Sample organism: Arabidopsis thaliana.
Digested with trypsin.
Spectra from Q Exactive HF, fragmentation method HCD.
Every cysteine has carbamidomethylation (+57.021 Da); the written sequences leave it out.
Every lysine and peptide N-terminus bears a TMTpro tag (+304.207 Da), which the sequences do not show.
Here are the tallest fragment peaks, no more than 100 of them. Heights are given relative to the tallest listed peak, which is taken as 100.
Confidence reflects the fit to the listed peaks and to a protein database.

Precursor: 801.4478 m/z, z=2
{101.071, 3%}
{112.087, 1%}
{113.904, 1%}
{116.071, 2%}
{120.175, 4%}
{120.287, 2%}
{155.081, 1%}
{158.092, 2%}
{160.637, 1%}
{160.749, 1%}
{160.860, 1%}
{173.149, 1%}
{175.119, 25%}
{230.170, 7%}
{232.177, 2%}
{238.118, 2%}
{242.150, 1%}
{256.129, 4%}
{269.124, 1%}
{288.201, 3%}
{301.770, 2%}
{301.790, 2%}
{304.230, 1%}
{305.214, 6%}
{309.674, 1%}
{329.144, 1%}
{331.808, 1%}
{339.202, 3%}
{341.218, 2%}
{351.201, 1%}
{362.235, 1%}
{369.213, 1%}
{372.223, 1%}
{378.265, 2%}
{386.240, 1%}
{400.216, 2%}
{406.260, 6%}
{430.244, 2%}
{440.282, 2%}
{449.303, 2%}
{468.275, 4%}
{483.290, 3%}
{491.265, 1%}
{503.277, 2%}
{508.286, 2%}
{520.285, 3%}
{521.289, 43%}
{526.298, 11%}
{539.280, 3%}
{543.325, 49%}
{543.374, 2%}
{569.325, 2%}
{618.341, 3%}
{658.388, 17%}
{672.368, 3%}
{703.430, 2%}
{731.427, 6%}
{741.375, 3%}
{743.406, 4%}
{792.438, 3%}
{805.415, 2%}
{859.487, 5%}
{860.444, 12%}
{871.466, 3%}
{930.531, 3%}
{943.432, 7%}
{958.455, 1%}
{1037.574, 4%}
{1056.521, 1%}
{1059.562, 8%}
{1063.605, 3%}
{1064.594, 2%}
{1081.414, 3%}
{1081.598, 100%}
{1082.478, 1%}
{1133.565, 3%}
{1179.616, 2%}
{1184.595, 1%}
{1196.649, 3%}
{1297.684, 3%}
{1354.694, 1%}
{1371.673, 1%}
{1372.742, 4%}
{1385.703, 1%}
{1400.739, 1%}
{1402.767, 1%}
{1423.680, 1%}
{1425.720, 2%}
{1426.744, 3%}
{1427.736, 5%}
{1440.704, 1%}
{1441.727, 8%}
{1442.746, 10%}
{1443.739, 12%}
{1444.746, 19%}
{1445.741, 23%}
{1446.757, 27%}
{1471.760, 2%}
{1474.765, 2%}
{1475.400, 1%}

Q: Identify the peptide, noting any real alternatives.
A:
1) TDPLQAEPGTIR (firm)

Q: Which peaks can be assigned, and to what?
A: Q immonium 101.07 | R-NH3 immonium 112.09 | PG internal 155.08 | y1-NH3 158.09 | y1 175.12 | PGT-H2O internal 238.12 | LQ internal 242.15 | PGT internal 256.13 | y2 288.20 | intact tag 305.21 | QAE internal 329.14 | PLQ internal 339.20 | PGTI internal 369.21 | y3-NH3 372.22 | a1 378.27 | b1 406.26 | b2-H2O 503.28 | b2 521.29 | y5-NH3 526.30 | PLQAE internal 539.28 | y5 543.33 | b3 618.34 | y6 672.37 | a4 703.43 | b4 731.43 | y7 743.41 | p-H2O^2 792.44 | b5 859.49 | y8 871.47 | b6 930.53 | b7 1059.56 | y10 1081.60 | y11-NH3 1179.62
Looks chimeric with: YTGDSDLQLER, charge 2, m/z 800.91; its peaks: b2 569.33 | y5 658.39 | b4 741.38 | y7 860.44 | b6 943.43 | b7 1056.52